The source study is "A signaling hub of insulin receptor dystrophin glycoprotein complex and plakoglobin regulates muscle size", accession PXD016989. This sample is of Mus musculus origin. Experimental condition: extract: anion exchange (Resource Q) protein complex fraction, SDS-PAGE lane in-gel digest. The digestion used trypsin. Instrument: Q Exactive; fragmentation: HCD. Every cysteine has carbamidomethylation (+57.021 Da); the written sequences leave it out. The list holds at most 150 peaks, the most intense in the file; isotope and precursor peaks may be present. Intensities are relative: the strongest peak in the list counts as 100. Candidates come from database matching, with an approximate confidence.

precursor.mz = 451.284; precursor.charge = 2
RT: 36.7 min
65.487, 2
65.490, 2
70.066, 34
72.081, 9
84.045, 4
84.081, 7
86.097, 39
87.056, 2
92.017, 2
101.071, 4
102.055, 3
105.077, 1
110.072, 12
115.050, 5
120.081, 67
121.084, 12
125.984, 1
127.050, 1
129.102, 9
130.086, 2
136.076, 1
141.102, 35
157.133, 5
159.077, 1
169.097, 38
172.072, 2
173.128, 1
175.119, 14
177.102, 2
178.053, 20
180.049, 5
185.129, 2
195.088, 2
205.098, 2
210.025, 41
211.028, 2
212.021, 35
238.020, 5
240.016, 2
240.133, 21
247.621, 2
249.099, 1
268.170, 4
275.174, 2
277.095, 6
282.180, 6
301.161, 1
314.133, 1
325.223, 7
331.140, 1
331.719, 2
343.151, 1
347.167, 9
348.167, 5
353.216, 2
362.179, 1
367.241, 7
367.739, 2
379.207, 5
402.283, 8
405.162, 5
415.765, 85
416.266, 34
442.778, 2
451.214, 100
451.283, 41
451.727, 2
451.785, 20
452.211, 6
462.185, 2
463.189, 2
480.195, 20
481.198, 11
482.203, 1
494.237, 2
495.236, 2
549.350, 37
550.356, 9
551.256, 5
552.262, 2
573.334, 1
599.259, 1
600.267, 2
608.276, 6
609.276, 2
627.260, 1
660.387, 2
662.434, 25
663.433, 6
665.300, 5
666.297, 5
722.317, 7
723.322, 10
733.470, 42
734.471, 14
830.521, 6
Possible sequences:
1. APAIFVKR (99%)
Modifications: none
Theoretical neutral mass: 900.5545 Da
Share of listed intensity explained: 61%
Bond coverage: 6 of 7
Protein: Titin (Ttn, A2ASS6)
Order not fixed by the main ion series: V6-K7
Matched peaks: 415.765 is y7++, 120.081 is Imm-F, 733.470 is y6, 451.283 is prec++, 86.097 is Imm-L/I, 169.097 is b2, 549.350 is y4, 141.102 is a2, 416.266 is y7++ 13C, 70.066 is Imm-P, 662.434 is y5, 240.133 is b3, 451.785 is prec++ 13C, 734.471 is y6 13C, 175.119 is y1, 121.084 is Imm-F 13C, 72.081 is Imm-V, 550.356 is y4 13C, 402.283 is y3, 84.081 is Imm-K-NH3, 325.223 is a4, 367.241 is y6++, 663.433 is y5 13C, 282.180 is int(PAI), 830.521 is y7, 157.133 is int(AI-CO), 353.216 is b4, 331.719 is y5++, 442.778 is prec-NH3++, 367.739 is y6++ 13C, 275.174 is y4++, 185.129 is int(AI)